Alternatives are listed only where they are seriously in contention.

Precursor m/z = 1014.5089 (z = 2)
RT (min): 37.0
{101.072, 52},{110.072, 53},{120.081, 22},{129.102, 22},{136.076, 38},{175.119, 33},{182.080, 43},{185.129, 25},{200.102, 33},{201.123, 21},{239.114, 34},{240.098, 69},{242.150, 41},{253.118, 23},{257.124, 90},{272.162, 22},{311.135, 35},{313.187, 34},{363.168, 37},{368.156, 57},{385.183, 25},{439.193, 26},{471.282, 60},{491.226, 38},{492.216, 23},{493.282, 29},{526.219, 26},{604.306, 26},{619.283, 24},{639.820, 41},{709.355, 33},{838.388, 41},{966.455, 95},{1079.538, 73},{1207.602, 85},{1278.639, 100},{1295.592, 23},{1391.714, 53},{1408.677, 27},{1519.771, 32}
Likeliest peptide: IELHSEEQLQALQQQAY (0.99)
Mods: none; Formula: C88H138N24O31; Error: +3.6 ppm; Observed mass: 2027.003 Da; Residues the ladder does not order: I1-H4, S5-E6
Fragment ions: 1278.639 [b11] | 966.455 [b8] | 257.124 [QQ internal] | 1207.602 [b10] | 1079.538 [b9] | 1391.714 [b12] | 110.072 [H immonium] | 101.072 [Q immonium] | 182.080 [y1] | 242.150 [QL internal] | 639.820 [b11++] | 838.388 [b7] | 136.076 [Y immonium] | 491.226 [y4-H2O] | 363.168 [y3-H2O] | 313.187 [LQA internal] | 709.355 [b6] | 200.102 [QA internal] | 1519.771 [b13] | 493.282 [b4] | 604.306 [b10++] | 385.183 [QQQ internal] | 185.129 [AL internal] | 253.118 [y2] | 492.216 [y4-NH3]

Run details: Proteins were proteolysed with trypsin. Acquisition instrument: Q Exactive.